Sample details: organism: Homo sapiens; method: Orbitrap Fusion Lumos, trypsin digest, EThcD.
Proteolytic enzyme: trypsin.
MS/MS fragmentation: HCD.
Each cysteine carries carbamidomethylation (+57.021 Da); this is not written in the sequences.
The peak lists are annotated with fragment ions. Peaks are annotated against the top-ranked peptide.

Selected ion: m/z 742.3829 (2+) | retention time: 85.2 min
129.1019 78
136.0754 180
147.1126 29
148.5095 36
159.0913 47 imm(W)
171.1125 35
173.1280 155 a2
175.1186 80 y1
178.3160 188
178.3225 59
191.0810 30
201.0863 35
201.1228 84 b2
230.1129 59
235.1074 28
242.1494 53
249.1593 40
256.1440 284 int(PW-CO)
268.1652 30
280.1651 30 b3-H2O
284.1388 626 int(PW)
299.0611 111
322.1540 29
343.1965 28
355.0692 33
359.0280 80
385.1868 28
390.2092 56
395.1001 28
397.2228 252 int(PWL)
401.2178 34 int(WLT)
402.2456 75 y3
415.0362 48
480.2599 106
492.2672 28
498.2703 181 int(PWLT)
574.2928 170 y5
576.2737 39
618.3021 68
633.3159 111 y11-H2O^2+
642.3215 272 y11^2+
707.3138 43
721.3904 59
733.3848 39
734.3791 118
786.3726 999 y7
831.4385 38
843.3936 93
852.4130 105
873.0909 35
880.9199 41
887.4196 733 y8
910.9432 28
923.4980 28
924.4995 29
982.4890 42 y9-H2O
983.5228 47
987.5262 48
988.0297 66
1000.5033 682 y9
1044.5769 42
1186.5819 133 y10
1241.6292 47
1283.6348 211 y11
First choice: TVPWLTPDGDVQR
Probability correct: 0.99
Mods: none
Elemental formula: C66H102N18O21
Precursor mass error: +3.1 ppm
Share of listed intensity explained: 68%
Bond coverage: 8 of 12
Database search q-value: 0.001